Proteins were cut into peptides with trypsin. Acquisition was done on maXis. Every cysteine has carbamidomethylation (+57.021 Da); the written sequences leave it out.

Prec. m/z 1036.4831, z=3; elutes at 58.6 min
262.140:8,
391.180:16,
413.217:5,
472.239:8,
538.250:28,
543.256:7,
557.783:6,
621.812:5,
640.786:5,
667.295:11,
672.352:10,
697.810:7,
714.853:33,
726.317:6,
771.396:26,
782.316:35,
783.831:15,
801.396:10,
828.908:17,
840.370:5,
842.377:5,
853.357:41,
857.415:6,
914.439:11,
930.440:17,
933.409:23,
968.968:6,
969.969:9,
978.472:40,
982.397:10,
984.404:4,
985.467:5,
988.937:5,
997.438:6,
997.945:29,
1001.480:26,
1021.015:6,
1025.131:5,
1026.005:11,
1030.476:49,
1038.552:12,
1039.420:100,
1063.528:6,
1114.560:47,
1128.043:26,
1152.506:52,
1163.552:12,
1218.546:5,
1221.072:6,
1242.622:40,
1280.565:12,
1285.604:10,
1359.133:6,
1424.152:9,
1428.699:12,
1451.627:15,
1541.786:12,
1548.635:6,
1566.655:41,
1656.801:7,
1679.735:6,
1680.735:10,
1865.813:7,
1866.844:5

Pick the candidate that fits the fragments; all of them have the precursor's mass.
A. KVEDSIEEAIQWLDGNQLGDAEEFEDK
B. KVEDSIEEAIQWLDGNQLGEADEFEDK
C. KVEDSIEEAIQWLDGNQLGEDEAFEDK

Pick B, KVEDSIEEAIQWLDGNQLGEADEFEDK.

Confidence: confident, 99%
Explained peaks: y9 (1039.42), y10 (1152.51), precursor-18^3+ (1030.48), b10 (1114.56), y7 (853.36), y14 (1566.66), b17^2+ (978.47), b11 (1242.62), y6 (782.32), b12^2+ (714.85), y4 (538.25), b9 (1001.48), b20^2+ (1128.04), b13^2+ (771.40), y16^2+ (933.41), b8 (930.44), b14^2+ (828.91), y3 (391.18), y14^2+ (783.83), y13 (1451.63), b12 (1428.70), b13 (1541.79), b21^2+ (1163.55), y11 (1280.57), b16^2+ (914.44), y5 (667.30), b18-18^2+ (1026.01), b6 (672.35), y8 (982.40), y15 M+1 (1680.74), b23^2+ (1285.60), b7 (801.40), y2 (262.14), b4 (472.24), b14 (1656.80), int(QWLD) (543.26), y12^2+ (697.81), y16 (1865.81), y15 (1679.74), b10^2+ (557.78), b22^2+ (1221.07), b15^2+ (857.42), b24^2+ (1359.13), y17^2+ (997.44), y13^2+ (726.32), y14-18 (1548.64), b19^2+ (1063.53), y17-17^2+ (988.94), y11^2+ (640.79), b11^2+ (621.81), int(GNQL) (413.22), y15^2+ (840.37), y21^2+ (1218.55)